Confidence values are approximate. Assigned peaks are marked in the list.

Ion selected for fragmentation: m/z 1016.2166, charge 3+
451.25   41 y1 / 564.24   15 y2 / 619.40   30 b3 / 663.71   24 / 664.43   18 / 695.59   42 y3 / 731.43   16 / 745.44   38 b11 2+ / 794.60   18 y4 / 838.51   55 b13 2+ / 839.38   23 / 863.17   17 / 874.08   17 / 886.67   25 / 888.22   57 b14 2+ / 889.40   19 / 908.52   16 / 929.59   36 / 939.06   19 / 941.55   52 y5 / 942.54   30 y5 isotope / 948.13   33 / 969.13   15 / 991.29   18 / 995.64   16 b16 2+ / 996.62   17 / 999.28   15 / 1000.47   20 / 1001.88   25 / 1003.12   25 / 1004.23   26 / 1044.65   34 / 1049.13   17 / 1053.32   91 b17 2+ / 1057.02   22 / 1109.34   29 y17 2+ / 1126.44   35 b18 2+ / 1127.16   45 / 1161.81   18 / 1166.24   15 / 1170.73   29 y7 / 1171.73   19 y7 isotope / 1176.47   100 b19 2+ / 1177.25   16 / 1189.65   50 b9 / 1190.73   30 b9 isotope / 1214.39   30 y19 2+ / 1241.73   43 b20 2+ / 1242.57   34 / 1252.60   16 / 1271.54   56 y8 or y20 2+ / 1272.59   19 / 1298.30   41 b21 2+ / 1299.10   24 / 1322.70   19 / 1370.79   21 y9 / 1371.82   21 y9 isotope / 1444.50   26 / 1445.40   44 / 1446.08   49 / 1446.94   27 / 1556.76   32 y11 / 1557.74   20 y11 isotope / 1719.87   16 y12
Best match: [+304.2071]-SINPLGGFVHYGEVTNDFVMLK[+304.2071] at M+1
Confidence in the match: 35%
Alternatives: [+304.2071]-SINPLGGFVHYGEVTN[+0.9840]DFVMLK[+304.2071], 35%
Deamidation and a 13C precursor both add about 1 Da.
Precursor neutral mass: 3045.628 Da (M+1 peak)

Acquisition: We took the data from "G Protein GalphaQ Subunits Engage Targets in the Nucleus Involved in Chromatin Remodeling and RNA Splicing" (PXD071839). Origin (species): Homo sapiens. Sample details: strain: HEK293A; material: cells; extract: streptavidin pulldown of biotinylated proteins; multiplexed conditions: Galphaq(Q209L)-TurboID, Galphaq(wild type)-TurboID, TurboID-CaaX control. The enzyme used for digestion was trypsin. How were the spectra acquired? On Orbitrap Fusion, using CID. Low-resolution MS/MS; allow 0.5 m/z on fragment masses.